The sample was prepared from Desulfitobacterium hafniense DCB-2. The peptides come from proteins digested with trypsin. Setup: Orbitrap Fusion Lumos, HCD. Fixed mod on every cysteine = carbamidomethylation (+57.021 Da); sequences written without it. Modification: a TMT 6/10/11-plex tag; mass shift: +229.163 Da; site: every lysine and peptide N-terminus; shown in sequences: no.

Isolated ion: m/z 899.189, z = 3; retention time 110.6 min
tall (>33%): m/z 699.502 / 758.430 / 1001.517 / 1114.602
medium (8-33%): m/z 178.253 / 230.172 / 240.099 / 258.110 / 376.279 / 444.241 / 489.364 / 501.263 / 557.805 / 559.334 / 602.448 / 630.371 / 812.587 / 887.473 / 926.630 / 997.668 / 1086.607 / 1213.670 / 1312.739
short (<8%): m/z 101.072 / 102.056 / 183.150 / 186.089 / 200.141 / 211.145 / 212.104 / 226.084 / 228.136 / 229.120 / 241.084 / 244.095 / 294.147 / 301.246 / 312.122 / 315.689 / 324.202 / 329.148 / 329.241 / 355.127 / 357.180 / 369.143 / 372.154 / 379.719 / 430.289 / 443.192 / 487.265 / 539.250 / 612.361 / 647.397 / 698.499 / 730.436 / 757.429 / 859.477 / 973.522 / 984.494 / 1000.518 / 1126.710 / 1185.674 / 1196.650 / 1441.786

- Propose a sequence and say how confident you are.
  * VTEAQENLVVEQEANLPLLK [high]

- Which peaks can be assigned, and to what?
  101.072 [Imm-Q], 102.056 [Imm-E], 183.150 [int. LP-CO], 186.089 [int. AN], 200.141 [int. NL-CO], 211.145 [int. LP], 226.084 [int. EN-H2O], 228.136 [int. NL], 229.120 [int. VE], 230.172 [whole tag], 240.099 [int. QE-H2O], 244.095 [int. EN], 258.110 [int. QE], 301.246 [a(1)], 329.148 [int. EAQ], 329.241 [b(1)], 357.180 [int. ENL], 372.154 [int. QEN], 376.279 [y(1)], 430.289 [b(2)], 443.192 [int. AQEN], 489.364 [y(2)], 559.334 [b(3)], 602.448 [y(3)], 612.361 [b(4)-H2O], 630.371 [b(4)], 699.502 [y(4)], 730.436 [a(5)], 758.430 [b(5)], 812.587 [y(5)], 859.477 [a(6)], 887.473 [b(6)], 926.630 [y(6)], 973.522 [a(7)], 984.494 [b(7)-NH3], 997.668 [y(7)], 1001.517 [b(7)], 1086.607 [a(8)], 1114.602 [b(8)], 1126.710 [y(8)], 1185.674 [a(9)], 1196.650 [b(9)-NH3], 1213.670 [b(9)], 1312.739 [b(10)], 1441.786 [b(11)]

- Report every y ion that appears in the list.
  y1, y2, y3, y4, y5, y6, y7 and y8.